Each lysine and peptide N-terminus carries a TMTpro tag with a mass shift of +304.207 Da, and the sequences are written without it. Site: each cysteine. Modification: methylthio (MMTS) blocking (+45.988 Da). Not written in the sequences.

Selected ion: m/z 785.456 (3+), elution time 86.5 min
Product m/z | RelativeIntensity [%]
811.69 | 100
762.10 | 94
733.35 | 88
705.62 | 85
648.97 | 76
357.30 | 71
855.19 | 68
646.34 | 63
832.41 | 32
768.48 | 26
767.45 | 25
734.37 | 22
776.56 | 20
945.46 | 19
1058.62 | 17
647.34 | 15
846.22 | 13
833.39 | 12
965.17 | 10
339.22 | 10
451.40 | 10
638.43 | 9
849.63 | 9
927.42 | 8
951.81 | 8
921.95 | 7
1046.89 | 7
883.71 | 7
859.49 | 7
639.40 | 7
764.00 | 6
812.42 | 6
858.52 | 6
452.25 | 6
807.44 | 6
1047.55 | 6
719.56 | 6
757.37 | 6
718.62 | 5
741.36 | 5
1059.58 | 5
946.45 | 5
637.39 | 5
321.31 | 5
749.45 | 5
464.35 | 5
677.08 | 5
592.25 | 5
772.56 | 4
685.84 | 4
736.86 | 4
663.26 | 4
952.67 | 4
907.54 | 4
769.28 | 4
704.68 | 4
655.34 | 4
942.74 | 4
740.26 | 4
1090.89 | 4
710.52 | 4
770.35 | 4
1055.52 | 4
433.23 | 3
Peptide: QLGPQVQQIILVSPMGVSR
Match confidence: 99%
Modifications: only the fixed ones; Chemical formula: C98[13C]7H181N27[15N]2O29S; Monoisotopic mass: 2353.3476 Da; Bond coverage: 8 of 18; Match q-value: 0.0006; Organism: Homo sapiens; Neutral mass: 2353.346 Da; Order not shown by the fragments: L2-Q5, V6-Q7, Q8-I9, P14-R19
Annotated peaks: y6 at 646.34 | y7 at 733.35 | y8 at 832.41 | y9 at 945.46 | y10 at 1058.62 | y14^2+ at 764.00 | b1 at 433.23 | b7 at 1055.52 | b9^2+ at 648.97 | b10^2+ at 705.62 | b11^2+ at 762.10 | b12^2+ at 811.69 | b13^2+ at 855.19 | b13-H2O^2+ at 846.22 | b6 or y9-H2O at 927.42 | y6 iso1 at 647.34 | y7 iso1 at 734.37 | y8 iso1 at 833.39 | y9 iso1 at 946.45 | y10 iso1 at 1059.58

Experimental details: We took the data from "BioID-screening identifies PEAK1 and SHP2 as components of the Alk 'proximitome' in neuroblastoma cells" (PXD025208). Source species: Homo sapiens. Sample details: strain: neuroblastoma cell line expressing inducible ALK-BirA*; material: cells; extract: streptavidin pull-down of biotinylated proteins. The proteins underwent trypsin digestion. Spectra from Orbitrap Fusion Lumos, fragmentation method CID. The fragment scans are low resolution (about ±0.5 m/z).